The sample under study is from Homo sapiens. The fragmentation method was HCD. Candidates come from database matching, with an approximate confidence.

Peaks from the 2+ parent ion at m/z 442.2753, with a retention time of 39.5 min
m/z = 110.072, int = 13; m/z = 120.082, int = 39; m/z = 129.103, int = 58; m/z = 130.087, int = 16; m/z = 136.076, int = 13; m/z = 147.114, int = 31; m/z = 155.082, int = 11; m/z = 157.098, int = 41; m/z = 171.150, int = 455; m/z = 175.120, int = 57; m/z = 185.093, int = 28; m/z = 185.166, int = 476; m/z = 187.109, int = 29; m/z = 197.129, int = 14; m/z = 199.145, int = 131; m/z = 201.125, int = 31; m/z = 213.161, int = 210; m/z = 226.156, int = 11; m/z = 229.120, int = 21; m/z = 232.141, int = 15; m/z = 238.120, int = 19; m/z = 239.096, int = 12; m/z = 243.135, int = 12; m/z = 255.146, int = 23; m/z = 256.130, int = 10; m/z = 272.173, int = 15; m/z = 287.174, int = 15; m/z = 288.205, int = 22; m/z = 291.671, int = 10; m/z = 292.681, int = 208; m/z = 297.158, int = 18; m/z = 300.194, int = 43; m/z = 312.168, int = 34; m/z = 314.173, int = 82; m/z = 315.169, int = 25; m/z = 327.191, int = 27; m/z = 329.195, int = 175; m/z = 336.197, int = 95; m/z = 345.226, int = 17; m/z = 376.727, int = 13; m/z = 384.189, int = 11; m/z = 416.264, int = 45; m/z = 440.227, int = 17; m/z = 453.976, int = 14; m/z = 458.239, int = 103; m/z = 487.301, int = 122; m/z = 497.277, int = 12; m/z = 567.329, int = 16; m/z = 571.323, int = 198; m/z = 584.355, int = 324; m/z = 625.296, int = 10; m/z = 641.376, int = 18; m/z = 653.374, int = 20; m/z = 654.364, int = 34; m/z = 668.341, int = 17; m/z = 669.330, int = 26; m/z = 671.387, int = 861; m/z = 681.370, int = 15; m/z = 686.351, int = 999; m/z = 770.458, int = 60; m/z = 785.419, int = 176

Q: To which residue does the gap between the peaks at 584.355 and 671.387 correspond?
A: gap=87.032; residue=serine (S); residue mass=87.032

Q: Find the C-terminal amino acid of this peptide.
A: R = arginine.

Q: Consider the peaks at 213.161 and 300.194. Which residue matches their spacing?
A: Gap of 87.033 observed, consistent with residue mass 87.032 for serine (S).

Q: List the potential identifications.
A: LVSPAQLR
Conf.: 99%

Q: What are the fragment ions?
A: int(SP-CO) (157.098) | y1 (175.120) | int(SP) (185.093) | a2 (185.166) | int(VS) (187.109) | b2 (213.161) | int(SPA-H2O) (238.120) | int(SPA) (256.130) | y2 (288.205) | y5 2+ (292.681) | int(PAQ) (297.158) | b3 (300.194) | y6-H2O 2+ (327.191) | y6 2+ (336.197) | y7-H2O 2+ (376.727) | int(SPAQ) (384.189) | y3 (416.264) | y4 (487.301) | y5-NH3 (567.329) | y5 (584.355) | y6-H2O (653.374) | y6-NH3 (654.364) | y6 (671.387) | y7 (770.458)